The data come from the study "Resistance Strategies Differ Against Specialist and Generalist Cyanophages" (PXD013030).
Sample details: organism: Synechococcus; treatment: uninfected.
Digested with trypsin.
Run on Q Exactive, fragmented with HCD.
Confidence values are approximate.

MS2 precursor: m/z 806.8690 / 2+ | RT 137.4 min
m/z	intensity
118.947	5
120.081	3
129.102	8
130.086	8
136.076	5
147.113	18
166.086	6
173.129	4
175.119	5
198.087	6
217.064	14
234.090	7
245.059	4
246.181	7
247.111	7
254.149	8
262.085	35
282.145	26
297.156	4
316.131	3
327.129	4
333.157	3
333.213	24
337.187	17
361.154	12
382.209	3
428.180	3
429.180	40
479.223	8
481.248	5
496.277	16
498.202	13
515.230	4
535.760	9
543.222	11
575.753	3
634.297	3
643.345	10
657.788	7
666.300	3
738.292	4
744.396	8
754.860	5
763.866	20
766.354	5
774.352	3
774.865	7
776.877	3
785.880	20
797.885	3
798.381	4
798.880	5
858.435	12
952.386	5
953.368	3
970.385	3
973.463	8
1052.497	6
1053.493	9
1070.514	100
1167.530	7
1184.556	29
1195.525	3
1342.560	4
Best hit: [Gln->pyro-Glu]-QAVM[Oxidation]NPDNTFYSVK, 0.99
Modifications: cyclisation to pyroglutamate on the N-terminus and oxidation on M4 | Monoisotopic mass: 1611.7239 Da | Mass error: -0.3 ppm | Intensity explained: 74% | Bond coverage: 11 of 13 | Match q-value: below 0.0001
Peak assignments: immonium F 120.081, y1-H2O 129.102, y1-NH3 130.086, immonium Y 136.076, y1 147.113, internal M[Oxidation]N-CO 234.090, y2 246.181, internal VM[Oxidation] 247.111, a3 254.149, internal M[Oxidation]N 262.085, b3 282.145, internal NPD 327.129, y3 333.213, internal VM[Oxidation]N 361.154, internal PDNT 428.180, b4 429.180, b5-CH4SO 479.223, y4 496.277, a5 515.230, y9++ 535.760, b5 543.222, y11-CH4SO++ 634.297, y5 643.345, y11-NH3++ 657.788, y11++ 666.300, y6 744.396, prec-CH4SO++ 774.865, y7 858.435, b9-H2O 952.386, b9-NH3 953.368, b9 970.385, y8 973.463, y9-H2O 1052.497, y9-NH3 1053.493, y9 1070.514, y10-NH3 1167.530, y10 1184.556